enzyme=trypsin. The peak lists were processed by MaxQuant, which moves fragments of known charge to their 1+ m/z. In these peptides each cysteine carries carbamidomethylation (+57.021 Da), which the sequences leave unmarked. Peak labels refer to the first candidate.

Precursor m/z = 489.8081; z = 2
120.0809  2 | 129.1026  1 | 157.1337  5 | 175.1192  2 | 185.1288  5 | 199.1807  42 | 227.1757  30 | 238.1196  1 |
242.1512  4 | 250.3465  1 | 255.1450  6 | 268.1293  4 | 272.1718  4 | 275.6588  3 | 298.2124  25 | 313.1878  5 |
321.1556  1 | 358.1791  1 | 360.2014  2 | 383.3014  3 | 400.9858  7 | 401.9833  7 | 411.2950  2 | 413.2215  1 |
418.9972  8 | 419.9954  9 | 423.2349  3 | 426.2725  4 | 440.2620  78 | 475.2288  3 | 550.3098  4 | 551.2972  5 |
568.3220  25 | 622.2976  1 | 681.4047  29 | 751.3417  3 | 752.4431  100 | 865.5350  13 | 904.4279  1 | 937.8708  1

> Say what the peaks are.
{"175.1192": "y1 +R", "272.1718": "y2 +P", "440.2620": "y4 +PA", "568.3220": "y5 +Q", "681.4047": "y6 +L", "752.4431": "y7 +A", "227.1757": "b2 +LL", "298.2124": "b3 +A", "411.2950": "b4 +L", "255.1450": "y2-NH3", "423.2349": "y4-NH3", "551.2972": "y5-NH3", "199.1807": "a2", "383.3014": "a4", "157.1337": "internal LA-CO", "185.1288": "internal LA", "242.1512": "internal LQ", "313.1878": "internal ALQ", "426.2725": "internal LALQ"}

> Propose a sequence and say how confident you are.
LLALQPAPR (0.99)

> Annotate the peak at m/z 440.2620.
Ion y4 is the peak at m/z 440.2620: the last 4 residues (PAPR), charge 1+.